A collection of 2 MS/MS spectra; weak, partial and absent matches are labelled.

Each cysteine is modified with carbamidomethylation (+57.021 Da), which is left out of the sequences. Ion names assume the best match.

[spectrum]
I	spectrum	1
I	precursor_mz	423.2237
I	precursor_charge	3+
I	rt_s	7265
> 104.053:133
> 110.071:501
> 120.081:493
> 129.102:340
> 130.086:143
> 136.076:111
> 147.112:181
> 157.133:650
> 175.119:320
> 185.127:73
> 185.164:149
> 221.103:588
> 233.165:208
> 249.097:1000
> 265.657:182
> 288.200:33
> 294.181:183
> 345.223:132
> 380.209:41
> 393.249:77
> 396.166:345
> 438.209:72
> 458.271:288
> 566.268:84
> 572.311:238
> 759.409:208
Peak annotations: imm H = 110.071, imm F = 120.081, y1-H2O = 129.102, y1-NH3 = 130.086, y1 = 147.112, a2 = 221.103, b2 = 249.097, y4^2 = 265.657, y2 = 294.181, y7^2 = 380.209, y3 = 393.249, b3 = 396.166, b8^2 = 438.209, b5 = 566.268, y7 = 759.409
Peptide: [-17.0265]-QHFLGATHVFK, probability 99%
Calculated mass: 1266.6509 Da | Protein's organism: Pseudomonas putida | Measured neutral mass: 1266.649 Da

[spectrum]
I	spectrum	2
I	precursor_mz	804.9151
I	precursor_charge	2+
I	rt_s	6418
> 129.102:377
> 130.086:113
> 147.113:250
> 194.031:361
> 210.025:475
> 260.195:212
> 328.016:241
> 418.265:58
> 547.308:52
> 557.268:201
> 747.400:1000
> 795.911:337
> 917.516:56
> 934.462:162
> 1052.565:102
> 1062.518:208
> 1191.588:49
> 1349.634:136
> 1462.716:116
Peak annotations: y1-H2O = 129.102, y1-NH3 = 130.086, y1 = 147.113, y2 = 260.195, y4 = 418.265, y5 = 547.308, b5 = 557.268, y13^2 = 747.400, precursor-H2O^2 = 795.911, b8 = 934.462, y9 = 1052.565, b9 = 1062.518, b12 = 1349.634, b13 = 1462.716
Peptide: DARVDYTLQEGTLK, probability 75%; alternatively DARVDYTIQEGTLK, probability 25%
The I/L forms fit the peaks equally well.
Measured neutral mass: 1607.816 Da

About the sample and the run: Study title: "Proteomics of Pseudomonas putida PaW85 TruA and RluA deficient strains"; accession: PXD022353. Biological source: Pseudomonas putida KT2440. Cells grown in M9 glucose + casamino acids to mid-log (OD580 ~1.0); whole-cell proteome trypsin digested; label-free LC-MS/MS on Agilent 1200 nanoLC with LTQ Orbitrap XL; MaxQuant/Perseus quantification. Peptides were produced with trypsin as the protease. Which instrument? LTQ Orbitrap XL.